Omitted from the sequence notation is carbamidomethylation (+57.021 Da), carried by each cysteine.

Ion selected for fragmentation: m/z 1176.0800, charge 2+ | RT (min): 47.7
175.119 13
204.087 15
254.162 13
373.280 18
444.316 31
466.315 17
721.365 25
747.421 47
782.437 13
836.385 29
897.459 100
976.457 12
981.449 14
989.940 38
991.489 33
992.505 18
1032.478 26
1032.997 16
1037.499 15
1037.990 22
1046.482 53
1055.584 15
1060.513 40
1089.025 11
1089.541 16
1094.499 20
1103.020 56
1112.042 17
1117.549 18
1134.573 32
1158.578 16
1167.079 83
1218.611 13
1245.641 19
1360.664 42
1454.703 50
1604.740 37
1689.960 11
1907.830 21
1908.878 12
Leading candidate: RPIVMNADYGKDEDSSEALLK (confidence 99%)
PTMs: none
Calculated monoisotopic mass: 2350.1475 Da
Stretches of unproven order: R1-P2, I3-V4, M5-A7, E13-D14, S15-E17
Peaks accounted for:
175.119 13 ?
204.087 15 ?
254.162 13 b2
373.280 18 y3
444.316 31 y4
466.315 17 b4
721.365 25 ?
747.421 47 y7
782.437 13 b7
836.385 29 ?
897.459 100 b8
976.457 12 ?
981.449 14 b18-17(2+)
989.940 38 b18(2+)
991.489 33 y9
992.505 18 ?
1032.478 26 ?
1032.997 16 ?
1037.499 15 b19-18(2+)
1037.990 22 b19-17(2+)
1046.482 53 b19(2+)
1055.584 15 ?
1060.513 40 b9
1089.025 11 y20-18(2+)
1089.541 16 a10
1094.499 20 b20-17(2+)
1103.020 56 b20(2+)
1112.042 17 ?
1117.549 18 b10
1134.573 32 ?
1158.578 16 ?
1167.079 83 precursor-18(2+)
1218.611 13 ?
1245.641 19 b11
1360.664 42 b12
1454.703 50 y13
1604.740 37 b14
1689.960 11 ?
1907.830 21 b17
1908.878 12 ?

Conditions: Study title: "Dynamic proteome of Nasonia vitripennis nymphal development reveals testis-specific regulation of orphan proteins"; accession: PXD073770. Taxon: Nasonia vitripennis. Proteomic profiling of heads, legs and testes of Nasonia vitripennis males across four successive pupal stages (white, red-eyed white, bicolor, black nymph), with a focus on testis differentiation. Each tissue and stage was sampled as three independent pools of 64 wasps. The protease used was trypsin. Data were collected on Q Exactive HF.